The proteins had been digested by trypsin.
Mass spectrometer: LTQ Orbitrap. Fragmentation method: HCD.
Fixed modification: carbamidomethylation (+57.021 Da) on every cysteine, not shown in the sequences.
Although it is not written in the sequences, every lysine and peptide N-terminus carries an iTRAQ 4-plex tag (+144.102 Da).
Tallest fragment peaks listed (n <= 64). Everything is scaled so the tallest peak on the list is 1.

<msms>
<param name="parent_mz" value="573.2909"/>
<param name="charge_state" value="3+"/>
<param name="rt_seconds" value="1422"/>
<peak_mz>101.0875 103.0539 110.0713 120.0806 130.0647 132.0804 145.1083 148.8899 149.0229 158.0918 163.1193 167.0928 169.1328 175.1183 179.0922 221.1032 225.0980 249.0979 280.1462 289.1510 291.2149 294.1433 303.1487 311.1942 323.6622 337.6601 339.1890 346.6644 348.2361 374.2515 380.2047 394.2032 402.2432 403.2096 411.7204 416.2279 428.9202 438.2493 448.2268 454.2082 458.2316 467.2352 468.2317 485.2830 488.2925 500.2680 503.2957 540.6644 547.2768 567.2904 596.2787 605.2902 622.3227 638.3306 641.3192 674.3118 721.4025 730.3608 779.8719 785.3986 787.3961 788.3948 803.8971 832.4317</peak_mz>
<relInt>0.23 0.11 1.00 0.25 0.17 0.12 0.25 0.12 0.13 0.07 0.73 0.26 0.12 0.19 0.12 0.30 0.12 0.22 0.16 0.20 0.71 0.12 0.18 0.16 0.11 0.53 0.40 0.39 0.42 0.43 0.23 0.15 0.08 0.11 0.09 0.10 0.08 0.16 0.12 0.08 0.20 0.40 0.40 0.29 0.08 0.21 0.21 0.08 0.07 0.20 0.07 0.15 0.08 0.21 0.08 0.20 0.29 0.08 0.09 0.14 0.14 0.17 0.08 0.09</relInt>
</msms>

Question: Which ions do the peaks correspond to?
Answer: 110.07 -> imm(H); 120.08 -> imm(F); 145.11 -> cleaved tag; 225.10 -> int HS; 291.21 -> y1; 294.14 -> b4-H2O^2; 303.15 -> b4^2; 311.19 -> a2; 337.66 -> b5-H2O^2; 339.19 -> b2; 346.66 -> b5^2; 374.25 -> y2-CH4SO; 394.20 -> b6-H2O^2; 403.21 -> b6^2; 438.25 -> y2; 448.23 -> y6-H2O^2; 458.23 -> b7-H2O^2; 467.24 -> b7^2; 468.23 -> b3; 503.30 -> y3-CH4SO; 567.29 -> y3; 605.29 -> b4; 638.33 -> y4; 674.31 -> b5-H2O; 721.40 -> y5-CH4SO; 785.40 -> y5; 787.40 -> b6-H2O

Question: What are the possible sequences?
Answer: GHEHSIQFAEM[Oxidation]K - 99%

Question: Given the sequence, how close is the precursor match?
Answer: The calculated m/z equals 573.2905; accordingly, the error equals +0.7 ppm.

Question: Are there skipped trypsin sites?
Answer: Missed cleavages: none.

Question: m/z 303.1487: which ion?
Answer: m/z 303.1487: b4^2, the first 4 residues (GHEH), charge 2+.